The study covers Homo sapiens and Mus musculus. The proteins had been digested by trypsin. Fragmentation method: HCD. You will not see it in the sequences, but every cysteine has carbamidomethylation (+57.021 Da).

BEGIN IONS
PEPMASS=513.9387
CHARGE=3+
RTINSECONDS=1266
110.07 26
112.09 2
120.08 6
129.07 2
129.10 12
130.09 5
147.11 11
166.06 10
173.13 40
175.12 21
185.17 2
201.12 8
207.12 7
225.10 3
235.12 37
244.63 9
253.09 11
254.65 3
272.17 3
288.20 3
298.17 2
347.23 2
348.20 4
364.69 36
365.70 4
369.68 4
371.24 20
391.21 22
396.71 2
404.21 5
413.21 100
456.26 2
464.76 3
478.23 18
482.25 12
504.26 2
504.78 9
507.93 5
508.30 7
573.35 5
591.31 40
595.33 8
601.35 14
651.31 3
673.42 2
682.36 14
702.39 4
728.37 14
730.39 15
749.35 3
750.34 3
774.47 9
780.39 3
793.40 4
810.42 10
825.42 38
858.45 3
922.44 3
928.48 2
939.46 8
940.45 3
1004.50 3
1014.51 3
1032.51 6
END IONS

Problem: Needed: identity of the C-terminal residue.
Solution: Residue: arginine (R).

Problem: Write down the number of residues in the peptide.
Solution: The peptide has 13 residues.

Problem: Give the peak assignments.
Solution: 110.07 = immonium H | 391.21 = b3 | 175.12 = y1 | 371.24 = y3 | 730.39 = b6 | 601.35 = b5 | 682.36 = y6 | 810.42 = y7 | 244.63 = b4(2+) | 939.46 = y8 | 595.33 = y5 | 508.30 = y4 | 120.08 = immonium F | 1032.51 = b9 | 507.93 = parent-H2O(3+) | 573.35 = a5 | 702.39 = a6 | 793.40 = y7-NH3 | 365.70 = b6(2+) | 858.45 = b7 | 254.65 = y4(2+) | 1014.51 = b9-H2O | 922.44 = y8-NH3 | 396.71 = y7-H2O(2+) | 112.09 = immonium R-NH3 | 298.17 = y5(2+)

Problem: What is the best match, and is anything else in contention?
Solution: RSFPIEQSSHPVR (99%)